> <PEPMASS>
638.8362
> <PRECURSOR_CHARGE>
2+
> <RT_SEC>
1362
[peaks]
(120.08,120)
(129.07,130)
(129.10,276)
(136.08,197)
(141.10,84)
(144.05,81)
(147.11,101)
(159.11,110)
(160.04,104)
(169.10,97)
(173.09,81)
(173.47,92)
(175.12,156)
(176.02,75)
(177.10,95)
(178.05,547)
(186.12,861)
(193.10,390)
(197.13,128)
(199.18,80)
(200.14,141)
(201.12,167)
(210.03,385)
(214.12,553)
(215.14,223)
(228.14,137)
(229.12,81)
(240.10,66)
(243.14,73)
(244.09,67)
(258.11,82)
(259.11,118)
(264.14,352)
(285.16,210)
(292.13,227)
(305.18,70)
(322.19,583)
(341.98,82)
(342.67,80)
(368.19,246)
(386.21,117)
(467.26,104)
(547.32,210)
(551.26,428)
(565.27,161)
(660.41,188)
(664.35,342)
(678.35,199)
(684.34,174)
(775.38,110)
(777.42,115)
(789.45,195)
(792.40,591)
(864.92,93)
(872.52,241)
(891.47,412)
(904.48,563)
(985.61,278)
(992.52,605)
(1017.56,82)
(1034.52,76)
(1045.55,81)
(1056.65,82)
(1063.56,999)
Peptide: NVATVQIGGDFR, probability 0.99
Modified residues: none; Monoisotopic mass: 1275.6571 Da; Explained intensity: 50%; Backbone bonds with an ion: 8 of 11; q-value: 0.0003; Protein: Cobalt-zinc-cadmium resistance protein CzcA (czcA, Q1Q4X2); Residues: 258-269; Protein's organism: Kuenenia stuttgartiensis; Order taken from the database: N1-V2, G8-D10
Labelled peaks: y1 (175.12), y2 (322.19), y5 (551.26), y6 (664.35), y7 (792.40), y8 (891.47), y9 (992.52), y10 (1063.56), b2 (214.12), b3 (285.16), b4 (386.21), y7-NH3 (775.38), y10-H2O (1045.55), b4-H2O (368.19), b5-H2O (467.26), a2 (186.12), int. AT (173.09), int. VQ-CO (200.14), int. TV (201.12), int. VQ (228.14), imm F (120.08)

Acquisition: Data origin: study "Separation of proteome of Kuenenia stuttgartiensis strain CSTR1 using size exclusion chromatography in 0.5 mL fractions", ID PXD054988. Origin (species): Candidatus Kuenenia stuttgartensis. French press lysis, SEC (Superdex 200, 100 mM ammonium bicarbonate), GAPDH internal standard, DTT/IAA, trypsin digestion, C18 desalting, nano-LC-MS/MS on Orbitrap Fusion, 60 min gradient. The sample: run type: fraction series; strain: CSTR1; material: cell extract; extract: size exclusion fraction F3 (0.5 mL); fraction: F3. Proteins were cut into peptides with trypsin. Fragmentation: HCD; instrument: Orbitrap Fusion.